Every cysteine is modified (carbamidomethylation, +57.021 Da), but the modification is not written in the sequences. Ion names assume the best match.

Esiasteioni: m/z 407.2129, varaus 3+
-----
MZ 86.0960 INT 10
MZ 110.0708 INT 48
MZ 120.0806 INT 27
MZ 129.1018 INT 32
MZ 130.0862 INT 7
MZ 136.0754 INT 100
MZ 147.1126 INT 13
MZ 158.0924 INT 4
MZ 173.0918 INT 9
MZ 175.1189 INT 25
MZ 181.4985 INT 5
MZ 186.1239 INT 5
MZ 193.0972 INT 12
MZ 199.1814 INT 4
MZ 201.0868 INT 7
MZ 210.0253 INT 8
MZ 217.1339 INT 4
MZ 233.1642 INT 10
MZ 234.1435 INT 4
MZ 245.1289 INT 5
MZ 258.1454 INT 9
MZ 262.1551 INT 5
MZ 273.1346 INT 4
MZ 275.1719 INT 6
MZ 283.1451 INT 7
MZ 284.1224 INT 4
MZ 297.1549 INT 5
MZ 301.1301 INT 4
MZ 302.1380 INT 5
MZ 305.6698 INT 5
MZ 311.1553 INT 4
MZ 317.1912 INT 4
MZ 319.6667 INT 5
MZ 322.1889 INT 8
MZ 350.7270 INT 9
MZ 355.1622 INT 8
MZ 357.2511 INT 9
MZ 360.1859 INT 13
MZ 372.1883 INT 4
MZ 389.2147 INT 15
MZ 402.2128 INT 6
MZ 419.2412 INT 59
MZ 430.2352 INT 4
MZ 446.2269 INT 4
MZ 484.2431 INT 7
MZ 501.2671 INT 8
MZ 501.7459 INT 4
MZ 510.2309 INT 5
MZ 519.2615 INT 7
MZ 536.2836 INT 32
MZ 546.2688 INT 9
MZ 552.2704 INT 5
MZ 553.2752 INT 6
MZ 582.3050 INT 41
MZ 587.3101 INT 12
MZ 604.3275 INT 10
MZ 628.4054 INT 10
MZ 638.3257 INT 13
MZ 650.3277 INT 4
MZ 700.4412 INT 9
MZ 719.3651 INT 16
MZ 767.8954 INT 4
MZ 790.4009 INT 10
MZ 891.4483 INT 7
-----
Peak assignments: Imm-H 110.0708 | Imm-F 120.0806 | Imm-Y 136.0754 | y1-NH3 158.0924 | int TA 173.0918 | y1 175.1189 | int AE 201.0868 | int PF-CO 217.1339 | int PF 245.1289 | int HY-CO 273.1346 | y4-NH3++ 283.1451 | int AET-H2O 284.1224 | int HY 301.1301 | int AET 302.1380 | b6-NH3++ 311.1553 | b6++ 319.6667 | y2 322.1889 | y5++ 360.1859 | y3-NH3 402.2128 | y3 419.2412 | b4 430.2352 | y7++ 446.2269 | b5-NH3 484.2431 | b5 501.2671 | y8-H2O++ 501.7459 | y9++ 546.2688 | y4 582.3050 | b6 638.3257 | y5 719.3651 | y6 790.4009 | y7 891.4483
Rank 1: KAETAHYPFR
Assignment confidence: very strong
PTMs: none
Molecular formula: C56H82N16O15
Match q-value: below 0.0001
From protein: Uncharacterized protein (TGME49_212090, S8GEJ3)
Protein positions: 298-307
Species: Toxoplasma gondii
Residues the ladder does not order: A2-E3

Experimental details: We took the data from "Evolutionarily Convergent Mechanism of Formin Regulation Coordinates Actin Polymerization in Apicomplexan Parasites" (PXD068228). Sample from Toxoplasma gondii ME49. Sample details: strain: ME49; extract: in-gel tryptic digest. Protein cleavage by trypsin. Instrument = Orbitrap Eclipse.